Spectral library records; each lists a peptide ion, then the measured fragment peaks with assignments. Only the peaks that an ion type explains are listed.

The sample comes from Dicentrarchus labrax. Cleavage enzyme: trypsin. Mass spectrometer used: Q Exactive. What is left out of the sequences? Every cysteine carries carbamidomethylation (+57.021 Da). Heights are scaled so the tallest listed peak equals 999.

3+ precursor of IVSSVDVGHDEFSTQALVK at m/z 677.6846
147.11 192 y1
175.07 56 SS internal
185.16 999 a2
195.09 59 GH internal
212.10 67 TQ-18 internal
213.16 348 b2
230.11 98 TQ internal
246.18 158 y2
359.26 69 y3
389.17 163 SSVD internal
430.30 74 y4
637.82 87 y11^2
746.44 70 y7
893.51 67 y8
909.95 208 y17^2
910.45 257 y17^2+i
1022.55 91 y9
1137.58 165 y10
1331.66 227 y12
Reliability: secure

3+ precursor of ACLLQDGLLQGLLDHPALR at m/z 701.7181
175.12 265 y1
199.18 209 LL-28 internal
227.18 174 LL internal
232.08 999 b2
242.15 189 LQ internal
244.09 372 QD internal
327.15 446 b3-18
345.16 942 b3
357.18 330 LQD internal
430.25 275 a4
456.29 562 y4
458.24 345 b4
593.35 929 y5
708.38 182 y6
814.94 236 y15-17^2
821.46 331 y7
991.57 624 y9
1119.63 356 y10
1232.72 171 y11
Reliability: secure

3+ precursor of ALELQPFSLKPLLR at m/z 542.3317
120.08 675 imm. F
157.13 999 a2
175.12 317 y1
185.13 414 b2
199.18 271 LL-28 internal
201.12 95 SL internal
215.14 368 LE-28 internal
225.12 172 LE-18 internal
227.18 146 LL internal
242.15 118 LQ internal
243.13 169 LE internal
314.17 104 b3
332.16 89 PFS internal
498.34 337 y4
535.84 365 y9^2
590.86 184 y10-18^2
591.36 186 y10-17^2
626.44 119 y5
739.52 99 y6
826.55 254 y7
973.62 118 y8
1070.67 654 y9
Reliability: secure

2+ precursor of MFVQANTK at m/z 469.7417
72.08 538 imm. V
74.06 111 imm. T
84.04 192 imm. Q-17
84.08 220 imm. K-17
101.07 94 imm. Q
104.05 454 imm. M
120.08 999 imm. F
129.10 305 y1-18
130.09 90 y1-17
147.11 182 y1
251.12 662 a2
279.12 160 b2
433.24 140 y4
544.27 66 y5-17
561.30 103 y5
660.37 151 y6
Reliability: secure

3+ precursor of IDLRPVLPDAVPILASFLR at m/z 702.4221
175.12 81 y1
183.15 341 LP-28 internal
197.13 34 PV internal
211.14 172 LP internal
213.09 229 PD internal
271.18 21 y2-17
284.12 162 PDA internal
324.23 59 PIL internal
383.19 23 PDAV internal
395.26 27 PILA internal
435.27 26 y3
458.78 81 y8^2
498.30 45 b4
510.30 26 b9^2
522.30 85 y4
545.82 28 b10^2
593.34 227 y5
694.42 68 b6
706.42 467 y6
779.51 49 a7
807.51 281 b7
819.51 138 y7
898.55 31 y8-18
899.54 25 y8-17
916.56 999 y8
1015.63 22 y9
1019.59 261 b9
1090.62 287 b10
1161.70 139 a11
1189.69 195 b11
Reliability: secure

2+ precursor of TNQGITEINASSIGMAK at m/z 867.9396
129.10 200 y1-18
147.11 147 y1
171.11 112 GI internal
186.09 183 QG internal
198.09 120 b2-18
216.10 307 b2
218.15 160 y2
243.11 190 NQ internal
299.17 190 QGI internal
327.13 155 b3-17
344.16 260 b3
383.17 127 b4-18
384.15 350 b4-17
401.18 440 b4
406.21 673 y4
519.30 217 y5
606.33 329 y6
693.36 339 y7
764.40 337 y8
878.44 784 y9
991.52 497 y10
1120.56 360 y11
1221.62 999 y12
1334.70 148 y13
1391.73 276 y14
1392.72 360 y14+i
Reliability: secure